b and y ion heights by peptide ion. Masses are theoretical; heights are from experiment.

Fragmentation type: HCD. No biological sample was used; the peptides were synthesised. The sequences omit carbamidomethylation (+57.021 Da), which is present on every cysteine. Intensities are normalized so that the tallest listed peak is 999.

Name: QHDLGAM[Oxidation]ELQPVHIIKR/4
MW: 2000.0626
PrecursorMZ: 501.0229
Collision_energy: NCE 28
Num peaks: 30
175.119 139 y1
266.125 51 b2
288.192 13 y7^3
303.214 51 y2
311.651 63 b6^2
333.724 278 y5^2
381.152 38 b3
383.258 25 y6^2
385.169 177 b7^2
416.298 164 y3
431.785 999 y7^2
449.690 164 b8^2
460.599 228 y11^3
484.278 63 y12^3
494.236 63 b4
495.814 177 y8^2
506.232 13 b9^2
529.382 177 y4
551.257 228 b5
552.356 392 y9^2
616.877 797 y10^2
622.294 721 b6
666.441 253 y5
690.395 215 y11^2
765.509 63 y6
769.330 101 b7
862.562 632 y7
898.372 177 b8
990.621 25 y8
1011.456 13 b9

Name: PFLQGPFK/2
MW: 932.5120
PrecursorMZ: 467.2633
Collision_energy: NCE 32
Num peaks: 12
147.113 170 y1
245.128 500 b2
294.181 60 y2
358.213 90 b3
391.234 230 y3
448.255 619 y4
486.271 40 b4
543.293 100 b5
576.314 210 y5
689.398 899 y6
787.414 10 b7
836.466 999 y7

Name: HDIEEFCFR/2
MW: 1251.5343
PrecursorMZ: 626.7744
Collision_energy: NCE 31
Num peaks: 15
175.119 90 y1
253.093 989 b2
322.187 40 y2
366.177 150 b3
482.218 60 y3
495.220 80 b4
624.262 70 b5
629.286 210 y4
758.329 250 y5
771.331 40 b6
887.372 490 y6
931.361 30 b7
1000.456 949 y7
1078.430 10 b8
1115.483 999 y8

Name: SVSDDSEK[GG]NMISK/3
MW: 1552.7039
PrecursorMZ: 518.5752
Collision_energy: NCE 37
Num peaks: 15
147.113 350 y1
187.108 400 b2
234.145 999 y2
274.140 20 b3
347.229 240 y3
478.269 170 y4
525.766 50 y8^2
583.280 40 y9^2
592.312 370 y5
684.309 30 y11^2
704.306 30 b12^2
834.450 260 y6
963.493 110 y7
1050.525 130 y8
1165.552 70 y9

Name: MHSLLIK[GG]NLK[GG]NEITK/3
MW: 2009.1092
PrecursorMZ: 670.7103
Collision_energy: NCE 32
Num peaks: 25
147.113 220 y1
248.160 280 y2
269.107 999 b2
356.139 190 b3
361.245 120 y3
469.223 110 b4
480.280 50 y7^2
490.287 70 y4
582.307 320 b5
604.330 280 y5
658.370 190 y9^2
695.391 240 b6
714.912 160 y10^2
771.454 110 y11^2
827.996 60 y12^2
846.468 410 y6
871.512 180 y13^2
937.529 60 b7
940.042 80 y14^2
959.552 220 y7
1051.572 30 b8
1073.595 350 y8
1164.656 30 b9
1315.733 160 y9
1428.817 40 y10

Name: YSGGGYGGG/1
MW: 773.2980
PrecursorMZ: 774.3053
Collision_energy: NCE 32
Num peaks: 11
190.082 450 y3
251.103 310 b2
308.124 150 b3
353.146 440 y4
365.146 150 b4
410.167 190 y5
422.167 999 b5
467.188 190 y6
524.210 340 y7
585.230 160 b6
611.242 160 y8

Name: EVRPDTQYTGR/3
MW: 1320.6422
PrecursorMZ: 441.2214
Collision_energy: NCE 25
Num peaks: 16
167.098 20 y3^2
175.119 40 y1
229.118 10 b2
232.140 160 y2
248.629 70 y4^2
312.659 10 y5^2
333.188 549 y3
385.219 20 b3
413.706 20 b7^2
496.251 999 y4
547.273 140 y9^2
596.807 20 y10^2
597.299 90 b5
624.310 90 y5
698.347 100 b6
826.405 110 b7